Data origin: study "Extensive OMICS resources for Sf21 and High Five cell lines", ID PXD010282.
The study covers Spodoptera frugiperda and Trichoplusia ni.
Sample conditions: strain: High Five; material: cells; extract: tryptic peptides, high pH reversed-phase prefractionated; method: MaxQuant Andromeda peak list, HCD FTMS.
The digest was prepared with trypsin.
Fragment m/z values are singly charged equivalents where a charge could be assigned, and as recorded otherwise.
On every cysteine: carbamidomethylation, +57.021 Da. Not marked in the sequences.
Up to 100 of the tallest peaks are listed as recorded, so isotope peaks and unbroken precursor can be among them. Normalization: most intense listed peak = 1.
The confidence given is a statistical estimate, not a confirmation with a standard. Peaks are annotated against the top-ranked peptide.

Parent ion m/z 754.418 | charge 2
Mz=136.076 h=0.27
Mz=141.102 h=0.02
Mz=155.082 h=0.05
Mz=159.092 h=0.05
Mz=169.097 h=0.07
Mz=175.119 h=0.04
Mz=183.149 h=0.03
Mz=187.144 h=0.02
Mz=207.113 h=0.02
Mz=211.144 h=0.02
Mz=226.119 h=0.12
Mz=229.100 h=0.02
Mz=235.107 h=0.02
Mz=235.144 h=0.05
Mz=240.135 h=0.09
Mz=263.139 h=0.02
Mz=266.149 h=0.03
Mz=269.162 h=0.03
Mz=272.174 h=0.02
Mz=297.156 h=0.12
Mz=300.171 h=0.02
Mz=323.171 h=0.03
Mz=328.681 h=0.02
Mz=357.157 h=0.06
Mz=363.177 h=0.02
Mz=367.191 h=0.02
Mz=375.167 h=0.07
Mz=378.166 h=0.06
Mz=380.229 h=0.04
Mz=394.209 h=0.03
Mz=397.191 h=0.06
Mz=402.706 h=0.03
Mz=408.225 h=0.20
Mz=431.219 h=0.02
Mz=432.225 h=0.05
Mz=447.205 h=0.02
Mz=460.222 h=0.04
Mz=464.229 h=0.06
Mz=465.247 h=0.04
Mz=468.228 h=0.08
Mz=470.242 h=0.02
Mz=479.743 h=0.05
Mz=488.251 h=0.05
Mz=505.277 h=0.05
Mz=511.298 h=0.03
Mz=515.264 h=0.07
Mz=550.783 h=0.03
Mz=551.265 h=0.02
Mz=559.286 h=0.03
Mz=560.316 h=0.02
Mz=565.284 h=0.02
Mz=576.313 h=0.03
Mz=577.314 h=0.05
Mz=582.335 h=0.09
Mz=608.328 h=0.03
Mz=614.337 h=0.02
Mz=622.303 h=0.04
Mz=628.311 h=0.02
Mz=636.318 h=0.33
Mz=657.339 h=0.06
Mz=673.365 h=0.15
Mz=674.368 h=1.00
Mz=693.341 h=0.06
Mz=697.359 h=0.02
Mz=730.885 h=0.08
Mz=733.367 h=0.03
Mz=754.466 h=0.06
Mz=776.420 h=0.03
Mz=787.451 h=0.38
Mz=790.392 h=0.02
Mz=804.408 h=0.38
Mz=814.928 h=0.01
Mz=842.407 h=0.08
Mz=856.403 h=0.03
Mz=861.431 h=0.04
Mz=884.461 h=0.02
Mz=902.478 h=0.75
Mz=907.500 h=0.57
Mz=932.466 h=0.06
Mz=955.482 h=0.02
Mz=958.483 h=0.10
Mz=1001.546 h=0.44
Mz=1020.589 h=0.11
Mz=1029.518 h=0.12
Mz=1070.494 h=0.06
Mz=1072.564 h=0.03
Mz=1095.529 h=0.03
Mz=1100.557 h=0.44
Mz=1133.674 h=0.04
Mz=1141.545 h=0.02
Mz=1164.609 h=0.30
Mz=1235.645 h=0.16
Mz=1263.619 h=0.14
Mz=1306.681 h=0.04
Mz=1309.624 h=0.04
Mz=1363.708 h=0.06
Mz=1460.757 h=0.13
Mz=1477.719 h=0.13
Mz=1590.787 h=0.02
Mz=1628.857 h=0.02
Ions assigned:
  159.092 immonium W
  175.119 y1
  357.157 b3-H2O
  375.167 b3
  470.242 b4-H2O
  488.251 b4
  511.298 y5
  582.335 y6
  697.359 y7
  907.500 y9
  1020.589 y10
  1133.674 y11
Peptide: TSWLLPLDAPAPAR [probable]
Elemental formula: C70H110N18O19
Monoisotopic mass: 1506.8195 Da
Share of listed intensity explained: 12%
Bonds covered: 7 of 13
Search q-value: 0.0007
From protein: Uncharacterized protein LOC113493225 (LOC113493225, A0A7E5VF43)
Location: 858-871
Protein's organism: Trichoplusia ni
Observed mass: 1506.821 Da
Order not shown by the fragments: T1-W3, P6-L7, P10-A13